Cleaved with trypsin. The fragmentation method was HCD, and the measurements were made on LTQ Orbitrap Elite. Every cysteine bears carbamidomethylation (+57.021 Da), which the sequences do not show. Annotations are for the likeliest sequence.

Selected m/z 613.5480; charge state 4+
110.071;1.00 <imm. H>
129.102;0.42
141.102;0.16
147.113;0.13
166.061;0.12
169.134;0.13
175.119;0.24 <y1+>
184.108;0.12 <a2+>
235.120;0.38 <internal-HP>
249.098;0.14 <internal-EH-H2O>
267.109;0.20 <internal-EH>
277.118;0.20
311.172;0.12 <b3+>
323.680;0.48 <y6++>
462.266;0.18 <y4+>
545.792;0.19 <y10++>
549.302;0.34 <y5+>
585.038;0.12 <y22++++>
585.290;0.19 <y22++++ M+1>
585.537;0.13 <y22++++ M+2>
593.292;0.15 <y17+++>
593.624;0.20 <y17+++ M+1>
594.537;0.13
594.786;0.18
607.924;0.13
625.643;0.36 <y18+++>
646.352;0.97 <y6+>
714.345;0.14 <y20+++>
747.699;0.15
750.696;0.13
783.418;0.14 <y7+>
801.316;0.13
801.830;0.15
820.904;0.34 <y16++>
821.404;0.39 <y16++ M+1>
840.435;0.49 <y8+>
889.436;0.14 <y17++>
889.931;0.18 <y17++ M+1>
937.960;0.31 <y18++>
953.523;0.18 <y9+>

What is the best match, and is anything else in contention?
NPVEHPHGGGNHQHIGHPSTVSR, very strong